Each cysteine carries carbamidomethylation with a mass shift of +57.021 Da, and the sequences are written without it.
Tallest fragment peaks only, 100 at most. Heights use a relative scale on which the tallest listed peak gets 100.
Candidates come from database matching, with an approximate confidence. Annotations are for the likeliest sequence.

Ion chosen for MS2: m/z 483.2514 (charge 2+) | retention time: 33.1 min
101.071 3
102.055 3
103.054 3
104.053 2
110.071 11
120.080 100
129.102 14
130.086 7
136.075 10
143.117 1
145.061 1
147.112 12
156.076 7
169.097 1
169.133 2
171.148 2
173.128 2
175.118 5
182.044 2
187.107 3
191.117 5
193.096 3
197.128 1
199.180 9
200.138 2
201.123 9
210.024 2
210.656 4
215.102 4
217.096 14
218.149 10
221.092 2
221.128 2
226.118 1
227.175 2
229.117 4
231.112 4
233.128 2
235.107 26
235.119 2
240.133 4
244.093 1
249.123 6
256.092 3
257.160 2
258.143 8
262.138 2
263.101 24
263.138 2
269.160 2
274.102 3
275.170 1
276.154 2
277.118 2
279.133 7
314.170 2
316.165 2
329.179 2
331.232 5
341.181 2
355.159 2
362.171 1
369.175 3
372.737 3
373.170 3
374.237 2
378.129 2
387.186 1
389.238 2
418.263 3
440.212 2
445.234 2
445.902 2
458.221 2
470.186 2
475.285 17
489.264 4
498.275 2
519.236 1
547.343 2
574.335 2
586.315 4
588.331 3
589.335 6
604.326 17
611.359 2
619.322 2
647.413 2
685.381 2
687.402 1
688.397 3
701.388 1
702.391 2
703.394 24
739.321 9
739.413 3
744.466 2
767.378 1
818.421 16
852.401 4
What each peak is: 147.112 [y1 +K], 218.149 [y2 +A], 331.232 [y3 +I], 418.263 [y4 +S], 475.285 [y5 +G], 604.326 [y6 +E], 703.394 [y7 +V], 818.421 [y8 +D], 263.101 [b2 +FD], 362.171 [b3 +V], 129.102 [y1-H2O], 130.086 [y1-NH3], 200.138 [y2-H2O], 201.123 [y2-NH3], 586.315 [y6-H2O], 685.381 [y7-H2O], 235.107 [a2], 145.061 [internal GS], 187.107 [internal DV-CO], 215.102 [internal DV], 229.117 [internal VE], 240.133 [internal GSI-H2O], 256.092 [internal EGS-H2O], 258.143 [internal GSI], 274.102 [internal EGS], 329.179 [internal GSIA], 373.170 [internal VEGS], 387.186 [internal EGSI], 102.055 [E immonium], 120.080 [F immonium]
Leading candidate: FDVEGSIAK
Assignment confidence: very strong
Also possible: -
Modified residues: none
Molecular formula: C43H68N10O15
Explained intensity: 61%
Protein match: Transaldolase (LOC116300238, A0A6P8IA19)
Location: 103-111
Neutral mass: 964.488 Da

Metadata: The sample material stems from Actinia fragacea. Conditions of this sample: extract: SDT buffer protein extract, trypsin digest. The digesting enzyme was trypsin. The mass spectrometer used for acquisition was Q Exactive HF.